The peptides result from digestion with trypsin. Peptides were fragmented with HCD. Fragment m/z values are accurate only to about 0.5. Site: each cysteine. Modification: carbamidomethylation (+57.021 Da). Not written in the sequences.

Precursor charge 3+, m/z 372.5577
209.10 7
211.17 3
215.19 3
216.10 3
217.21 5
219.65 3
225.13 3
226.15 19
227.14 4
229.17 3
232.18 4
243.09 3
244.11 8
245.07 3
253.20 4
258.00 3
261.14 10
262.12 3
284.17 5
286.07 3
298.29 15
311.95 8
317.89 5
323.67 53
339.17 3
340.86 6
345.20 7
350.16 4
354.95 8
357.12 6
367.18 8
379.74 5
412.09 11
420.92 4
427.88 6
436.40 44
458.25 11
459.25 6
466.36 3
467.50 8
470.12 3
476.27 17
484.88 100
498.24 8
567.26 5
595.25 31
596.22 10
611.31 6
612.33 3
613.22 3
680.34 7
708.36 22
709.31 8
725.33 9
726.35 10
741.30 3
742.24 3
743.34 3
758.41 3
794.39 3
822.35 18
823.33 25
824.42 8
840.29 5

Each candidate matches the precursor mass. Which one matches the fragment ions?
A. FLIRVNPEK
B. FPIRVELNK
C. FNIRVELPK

Option B. The counts of b and y ions that match are 8 for A, 10 for B and 8 for C.

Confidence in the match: secure, 99%
Interpreted peaks: 261.14 [y2 +NK], 758.41 [y6], 379.74 [y6++], 436.40 [y7++ +I], 484.88 [y8++ +P], 323.67 [y8+++], 298.29 [b5-H2O++], 217.21 [a2]